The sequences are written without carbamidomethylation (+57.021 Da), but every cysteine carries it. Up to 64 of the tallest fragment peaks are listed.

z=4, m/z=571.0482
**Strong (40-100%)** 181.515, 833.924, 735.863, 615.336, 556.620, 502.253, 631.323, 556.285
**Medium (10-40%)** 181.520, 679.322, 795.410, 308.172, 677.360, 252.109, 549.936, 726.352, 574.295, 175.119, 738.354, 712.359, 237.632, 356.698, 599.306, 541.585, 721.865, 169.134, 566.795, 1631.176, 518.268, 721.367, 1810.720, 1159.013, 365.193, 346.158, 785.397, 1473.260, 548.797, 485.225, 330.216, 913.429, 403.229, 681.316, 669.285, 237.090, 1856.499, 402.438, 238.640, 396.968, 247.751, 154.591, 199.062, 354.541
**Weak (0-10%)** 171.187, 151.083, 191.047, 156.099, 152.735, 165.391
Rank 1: NHLHLPVLCVDHSKPMLDR
Match probability: 99%
Other contenders: nothing close
Calculated monoisotopic mass: 2280.1620 Da
Intensity explained: 48%
Bond coverage: 11 of 18
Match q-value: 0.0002
Source protein: GMP synthase [glutamine-hydrolyzing] (CHLRE_02g092900v5, Q84UB2)
Matched peaks: {"833.924": "y14^2", "735.863": "y12^2", "615.336": "b5", "556.620": "y14^3 M+1", "502.253": "b4", "631.323": "y5", "556.285": "y14^3", "679.322": "y11^2", "308.172": "b5^2", "677.360": "y17^3", "252.109": "b2", "175.119": "y1", "356.698": "b6^2", "599.306": "y10^2", "566.795": "p-NH3^4", "365.193": "b3", "785.397": "y13^2", "485.225": "b4-NH3", "403.229": "y3"}

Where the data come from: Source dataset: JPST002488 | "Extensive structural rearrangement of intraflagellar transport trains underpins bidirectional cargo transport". Taxon: Chlamydomonas reinhardtii. Deciliated cilia cross-linked in situ with 1 mM DSSO, acetone precipitated, reduced, alkylated, digested with trypsin/LysC, C18 desalted, fractionated by Superdex 30 size exclusion chromatography; Orbitrap Eclipse LC-MS with FAIMS at several compensation voltages. Sample conditions: strain: CC-4422 (dhc1b-3, mt+); genotype: dhc1b-3 temperature-sensitive dynein-2 heavy chain mutant; material: cilia; treatment: 34 °C for 10 hours, in situ DSSO cross-linking; medium: Tris-acetate-phosphate (TAP); extract: DSSO cross-linked peptides, size exclusion chromatography fraction; fraction: SEC C4. Proteins were subjected to digestion with trypsin. Note that the instrument was Orbitrap Eclipse.